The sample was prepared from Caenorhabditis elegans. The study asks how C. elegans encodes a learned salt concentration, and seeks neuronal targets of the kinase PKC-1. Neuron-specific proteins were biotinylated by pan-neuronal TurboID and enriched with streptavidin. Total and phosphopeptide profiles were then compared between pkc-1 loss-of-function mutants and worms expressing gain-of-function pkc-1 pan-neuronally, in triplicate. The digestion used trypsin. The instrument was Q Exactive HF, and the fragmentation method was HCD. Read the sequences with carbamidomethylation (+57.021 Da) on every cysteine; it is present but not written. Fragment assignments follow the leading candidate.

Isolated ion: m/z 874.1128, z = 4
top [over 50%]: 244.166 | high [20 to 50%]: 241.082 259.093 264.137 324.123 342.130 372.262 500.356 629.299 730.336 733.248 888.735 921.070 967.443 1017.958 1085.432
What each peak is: y2 244.166, y3 372.262, y4 500.356, y23^3+ 921.070, b6 733.248, b10 1085.432, y16-H3PO4^2+ 967.443, y17-H3PO4^2+ 1017.958, b3-H2O 342.130, internal EE-H2O 241.082, internal EE 259.093, internal PPSAFE 629.299
Candidate sequences:
1. ETEEEDPPSAFETAQEFDT[+79.9663]EDEEEEKKPK (confidence 0.75)
2. ETEEEDPPSAFET[+79.9663]AQEFDTEDEEEEKKPK (confidence 0.15)